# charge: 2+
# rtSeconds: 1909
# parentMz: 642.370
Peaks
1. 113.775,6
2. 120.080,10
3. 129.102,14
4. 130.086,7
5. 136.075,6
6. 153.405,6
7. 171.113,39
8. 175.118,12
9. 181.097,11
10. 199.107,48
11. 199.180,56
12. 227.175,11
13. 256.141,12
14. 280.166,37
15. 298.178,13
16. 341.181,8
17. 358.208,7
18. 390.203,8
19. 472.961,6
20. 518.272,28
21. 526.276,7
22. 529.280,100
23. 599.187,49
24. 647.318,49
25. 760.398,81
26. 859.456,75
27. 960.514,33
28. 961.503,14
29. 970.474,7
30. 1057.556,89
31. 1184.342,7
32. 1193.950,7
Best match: LIPTVIEQTNR
Posterior probability: 0.99
Formula: C56H98N16O18 | Intensity explained: 74% | Bond coverage: 8 of 10 | Measured neutral mass: 1282.725 Da
Peak identities:
171.113 → internal-PT-CO
175.118 → y1
181.097 → internal-PT-H2O
199.107 → internal-PT
199.180 → a2
227.175 → b2
390.203 → y3
518.272 → y4
529.280 → y9++
647.318 → y5
760.398 → y6
859.456 → y7
960.514 → y8
1057.556 → y9

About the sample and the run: The sample under study is from Bacillus subtilis. The study compares the proteome of Bacillus subtilis grown in two biofilm modes, pellicle biofilm and swarming, and the bacterial response to cerium oxide and SiO2 nanoparticles at high and low concentrations in each mode. Shotgun proteomics was used to find differences linked to growth mode, such as sporulation, and to nanoparticle exposure, such as iron homeostasis. Sample details: strain: NCIB3610. Peptides were generated by digestion with trypsin. Run on Q Exactive.